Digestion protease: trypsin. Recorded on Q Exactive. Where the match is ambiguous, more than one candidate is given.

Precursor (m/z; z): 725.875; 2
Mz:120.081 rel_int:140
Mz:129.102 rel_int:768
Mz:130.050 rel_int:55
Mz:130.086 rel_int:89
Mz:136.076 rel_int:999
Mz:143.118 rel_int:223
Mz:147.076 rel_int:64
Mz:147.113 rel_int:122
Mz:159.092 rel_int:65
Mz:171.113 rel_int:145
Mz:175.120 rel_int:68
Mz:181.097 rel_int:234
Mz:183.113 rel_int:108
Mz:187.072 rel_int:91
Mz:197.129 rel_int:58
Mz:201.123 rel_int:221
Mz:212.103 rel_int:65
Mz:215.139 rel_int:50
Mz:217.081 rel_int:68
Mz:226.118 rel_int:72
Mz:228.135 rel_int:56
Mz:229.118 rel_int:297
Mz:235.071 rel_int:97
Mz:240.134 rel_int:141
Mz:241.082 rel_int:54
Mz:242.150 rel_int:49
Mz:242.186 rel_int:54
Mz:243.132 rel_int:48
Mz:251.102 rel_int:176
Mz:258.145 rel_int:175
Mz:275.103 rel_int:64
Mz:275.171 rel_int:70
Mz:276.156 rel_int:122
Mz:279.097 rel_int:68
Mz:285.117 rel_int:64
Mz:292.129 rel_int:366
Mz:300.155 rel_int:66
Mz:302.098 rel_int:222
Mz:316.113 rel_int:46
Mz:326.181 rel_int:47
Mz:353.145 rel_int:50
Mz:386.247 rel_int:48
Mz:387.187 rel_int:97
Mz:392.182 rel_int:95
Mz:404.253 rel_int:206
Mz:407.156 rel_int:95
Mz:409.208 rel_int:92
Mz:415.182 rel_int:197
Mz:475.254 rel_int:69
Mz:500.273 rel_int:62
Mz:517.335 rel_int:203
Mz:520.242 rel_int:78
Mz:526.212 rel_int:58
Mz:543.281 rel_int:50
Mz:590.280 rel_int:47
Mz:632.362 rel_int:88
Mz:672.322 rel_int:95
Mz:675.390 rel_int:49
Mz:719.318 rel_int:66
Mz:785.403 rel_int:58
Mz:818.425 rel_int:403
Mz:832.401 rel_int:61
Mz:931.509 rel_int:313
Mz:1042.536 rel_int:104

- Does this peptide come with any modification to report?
  No modifications to list.

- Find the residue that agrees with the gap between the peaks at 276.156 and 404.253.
  Observed 128.097, residue mass 128.095, matched to lysine (K).

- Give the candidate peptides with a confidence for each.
  1) LDYQLGEDIKEK | 0.99

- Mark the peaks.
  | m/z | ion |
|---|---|
| 147.113 | y1 |
| 276.156 | y2 |
| 404.253 | y3 |
| 517.335 | y4 |
| 632.362 | y5 |
| 818.425 | y7 |
| 931.509 | y8 |
| 229.118 | b2 |
| 392.182 | b3 |
| 520.242 | b4 |
| 129.102 | y1-H2O |
| 130.086 | y1-NH3 |
| 258.145 | y2-H2O |
| 1042.536 | y9-NH3 |
| 201.123 | a2 |
| 143.118 | int(LG-CO) |
| 171.113 | int(LG) |
| 187.072 | int(GE) |
| 242.150 | int(QL) |
| 242.186 | int(IK) |
| 251.102 | int(DY-CO) |
| 279.097 | int(DY) |
| 292.129 | int(YQ) |
| 300.155 | int(LGE) |
| 302.098 | int(GED) |
| 407.156 | int(DYQ) |
| 415.182 | int(LGED) |
| 136.076 | immonium Y |

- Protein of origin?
  Putative nucleosome assembly protein (AA0117_g3994, A0A4Q4NKN3, Alternaria alternata), residues 322 to 333; it is shared, with other genes numbering 4.